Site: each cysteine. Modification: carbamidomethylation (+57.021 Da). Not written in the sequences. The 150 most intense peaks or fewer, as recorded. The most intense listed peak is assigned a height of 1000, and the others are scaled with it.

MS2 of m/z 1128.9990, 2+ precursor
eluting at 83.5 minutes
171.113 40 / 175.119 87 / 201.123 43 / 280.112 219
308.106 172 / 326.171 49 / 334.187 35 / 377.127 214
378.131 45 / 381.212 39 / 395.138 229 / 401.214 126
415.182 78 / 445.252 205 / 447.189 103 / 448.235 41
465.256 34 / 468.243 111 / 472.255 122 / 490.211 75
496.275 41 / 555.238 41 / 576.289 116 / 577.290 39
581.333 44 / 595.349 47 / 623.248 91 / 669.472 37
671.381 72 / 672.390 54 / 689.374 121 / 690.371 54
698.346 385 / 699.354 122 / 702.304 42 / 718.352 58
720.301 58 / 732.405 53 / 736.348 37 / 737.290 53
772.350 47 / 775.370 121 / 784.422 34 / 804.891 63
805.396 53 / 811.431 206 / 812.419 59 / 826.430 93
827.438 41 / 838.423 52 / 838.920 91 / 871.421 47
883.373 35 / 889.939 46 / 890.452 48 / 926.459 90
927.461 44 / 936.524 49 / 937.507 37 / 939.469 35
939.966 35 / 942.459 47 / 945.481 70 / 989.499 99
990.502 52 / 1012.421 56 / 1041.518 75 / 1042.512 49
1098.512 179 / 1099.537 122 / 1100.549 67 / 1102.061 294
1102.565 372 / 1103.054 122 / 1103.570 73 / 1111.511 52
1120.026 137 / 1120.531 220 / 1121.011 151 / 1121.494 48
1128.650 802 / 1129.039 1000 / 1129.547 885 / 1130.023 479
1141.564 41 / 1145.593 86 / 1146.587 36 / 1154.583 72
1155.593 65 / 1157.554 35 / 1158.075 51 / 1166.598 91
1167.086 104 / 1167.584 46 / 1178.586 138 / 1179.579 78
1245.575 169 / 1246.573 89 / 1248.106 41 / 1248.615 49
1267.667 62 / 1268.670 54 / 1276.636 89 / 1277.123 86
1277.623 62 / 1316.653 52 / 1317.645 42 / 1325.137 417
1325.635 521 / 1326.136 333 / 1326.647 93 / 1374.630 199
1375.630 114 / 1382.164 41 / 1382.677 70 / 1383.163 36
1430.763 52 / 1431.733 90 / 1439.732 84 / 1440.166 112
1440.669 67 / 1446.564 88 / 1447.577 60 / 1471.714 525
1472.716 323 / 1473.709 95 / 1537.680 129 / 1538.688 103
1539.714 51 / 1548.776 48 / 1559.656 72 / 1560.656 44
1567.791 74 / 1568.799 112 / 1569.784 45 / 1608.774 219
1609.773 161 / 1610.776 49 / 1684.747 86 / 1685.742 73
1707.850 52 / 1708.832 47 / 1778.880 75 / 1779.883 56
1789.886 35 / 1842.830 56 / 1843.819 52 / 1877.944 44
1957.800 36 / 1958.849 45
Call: (ac)-KEDGTFYEFGDDIPEAPER 0.70; else K(ac)EDGTFYEFGDDIPEAPER 0.10
The site of the modification is ambiguous.
Measured neutral mass: 2255.983 Da
Marked peaks (first sequence):
- 175.12: y1+
- 401.21: y3+
- 472.26: y4+
- 698.35: y6+
- 811.43: y7+
- 926.46: y8+
- 1098.51: y10+
- 1245.58: y11+
- 1374.63: y12+
- 1537.68: y13+
- 1684.75: y14+
- 1842.83: y16+
- 171.11: b1+
- 415.18: b3+
- 1012.42: b8+
- 1446.56: b12+
- 1559.66: b13+
- 555.24: b5-H2O+
- 702.30: b6-H2O+
- 326.17: internal-DIP
- 699.35: y6+ isotope
- 927.46: y8+ isotope
- 1246.57: y11+ isotope
- 1375.63: y12+ isotope
- 1447.58: b12+ isotope
- 1538.69: y13+ isotope
- 1560.66: b13+ isotope
- 1685.74: y14+ isotope
- 1843.82: y16+ isotope

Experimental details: In terms of species, the sample is from Mus musculus. Experimental condition: strain: C57BL/6; material: jejunum enterocytes. Proteolysis: trypsin. Acquired with HCD fragmentation.